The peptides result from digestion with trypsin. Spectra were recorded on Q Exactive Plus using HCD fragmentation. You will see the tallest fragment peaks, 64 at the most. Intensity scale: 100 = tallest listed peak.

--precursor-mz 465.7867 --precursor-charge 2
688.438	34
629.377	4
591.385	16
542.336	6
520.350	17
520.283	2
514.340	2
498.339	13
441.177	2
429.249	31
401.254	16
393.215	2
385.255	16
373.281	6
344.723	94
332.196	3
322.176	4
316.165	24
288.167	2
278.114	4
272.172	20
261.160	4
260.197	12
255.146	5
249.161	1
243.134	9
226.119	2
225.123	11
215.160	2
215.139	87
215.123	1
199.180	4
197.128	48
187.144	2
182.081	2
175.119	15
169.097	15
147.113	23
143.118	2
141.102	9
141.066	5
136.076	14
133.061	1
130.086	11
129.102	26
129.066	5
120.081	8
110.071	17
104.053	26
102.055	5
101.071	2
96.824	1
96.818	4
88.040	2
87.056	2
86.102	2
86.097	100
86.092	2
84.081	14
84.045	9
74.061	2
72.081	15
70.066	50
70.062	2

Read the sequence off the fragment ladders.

The precursor at m/z 465.7867, charge 2+, has a neutral mass of 929.559 Da.

y series, C-terminal end first, starting from the mass of water plus a proton (19.018):
y1 147.113: +128.095 = K
y2 260.197: +113.084 = L/I
y3 373.281: +113.084 = L/I
y4 520.350: +147.069 = F
y5 591.385: +71.035 = A
y6 688.438: +97.053 = P
End of the y ladder to MH+: 242.13 = a gap (could be E + L/I, or K + N, in either order)

Putting the steps together: <gap 242.13>PAFLLK. This is not a full sequence. L is written for L/I.

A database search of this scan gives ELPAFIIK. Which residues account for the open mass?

242.13 = EL (calculated 242.127)
Its calculated mass is 929.559 Da, and the precursor gives 929.559.

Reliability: 99%
Peak identities: [(70.07, "imm P"), (84.05, "imm E-H2O"), (84.08, "imm K-NH3"), (86.10, "imm L/I"), (102.06, "a1"), (120.08, "imm F"), (129.10, "y1-H2O"), (130.09, "y1-NH3"), (141.10, "int. PA-CO"), (147.11, "y1"), (169.10, "int. PA"), (215.14, "a2"), (225.12, "b2-H2O"), (243.13, "b2"), (260.20, "y2"), (261.16, "int. FI"), (316.17, "int. PAF"), (322.18, "b3-H2O"), (332.20, "int. AFI"), (344.72, "y6++"), (373.28, "y3"), (393.22, "b4-H2O"), (429.25, "int. LPAF"), (520.35, "y4"), (542.34, "int. PAFII"), (591.39, "y5"), (688.44, "y6")]